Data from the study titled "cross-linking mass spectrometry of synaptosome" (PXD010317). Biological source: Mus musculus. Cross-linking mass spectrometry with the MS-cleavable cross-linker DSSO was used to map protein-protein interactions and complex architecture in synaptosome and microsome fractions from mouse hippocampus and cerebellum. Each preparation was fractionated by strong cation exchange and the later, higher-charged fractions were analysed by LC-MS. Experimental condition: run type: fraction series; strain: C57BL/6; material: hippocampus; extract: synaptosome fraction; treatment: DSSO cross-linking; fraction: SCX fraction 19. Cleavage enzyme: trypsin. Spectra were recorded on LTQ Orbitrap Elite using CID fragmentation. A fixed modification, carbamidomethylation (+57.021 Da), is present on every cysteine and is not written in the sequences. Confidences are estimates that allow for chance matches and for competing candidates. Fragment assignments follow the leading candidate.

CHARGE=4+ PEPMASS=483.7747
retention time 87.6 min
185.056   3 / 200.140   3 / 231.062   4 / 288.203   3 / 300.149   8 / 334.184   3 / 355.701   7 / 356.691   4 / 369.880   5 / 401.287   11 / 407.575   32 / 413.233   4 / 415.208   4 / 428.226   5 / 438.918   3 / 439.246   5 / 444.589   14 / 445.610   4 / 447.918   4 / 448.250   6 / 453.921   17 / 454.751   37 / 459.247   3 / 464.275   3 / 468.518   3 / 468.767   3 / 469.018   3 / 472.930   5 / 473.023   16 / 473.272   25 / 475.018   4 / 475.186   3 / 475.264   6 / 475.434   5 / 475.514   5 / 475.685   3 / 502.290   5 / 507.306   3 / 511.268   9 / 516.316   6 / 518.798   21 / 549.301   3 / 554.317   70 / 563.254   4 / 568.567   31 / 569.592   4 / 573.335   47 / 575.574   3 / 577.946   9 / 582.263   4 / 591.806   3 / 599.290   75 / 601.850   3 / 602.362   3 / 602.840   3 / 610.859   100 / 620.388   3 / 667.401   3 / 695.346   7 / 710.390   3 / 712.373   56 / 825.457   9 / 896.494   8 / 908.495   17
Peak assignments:
m/z 288.20: y2 +IR
m/z 401.29: y3 +I
m/z 516.32: y4 +D
m/z 573.34: y5 +G
m/z 710.39: y6 +H
m/z 355.70: y6(2+)
m/z 908.50: y8 +PT
m/z 454.75: y8(2+)
m/z 518.80: y9(2+) +K
m/z 554.32: y10(2+) +A
m/z 369.88: y10(3+)
m/z 610.86: y11(2+) +L
m/z 407.58: y11(3+)
m/z 667.40: y12(2+) +L
m/z 464.28: y13(3+) +G
m/z 502.29: y14(3+) +N
m/z 428.23: b3 +[Carbamyl]-LRD
m/z 599.29: b5 +NG
m/z 300.15: b5(2+)
m/z 712.37: b6 +L
m/z 356.69: b6(2+)
m/z 825.46: b7 +L
m/z 413.23: b7(2+)
m/z 896.49: b8 +A
m/z 453.92: b12(3+)
m/z 472.93: b13(3+) +G
m/z 511.27: b14(3+) +D
m/z 601.85: y11-18(2+)
m/z 582.26: b5-17
m/z 695.35: b6-17
m/z 602.84: b11-18(2+)
m/z 200.14: int AK
Likeliest peptide: [Carbamyl]-LRDNGLLAKPTHGDIIR
Reliability: moderate
Precursor neutral mass: 1931.070 Da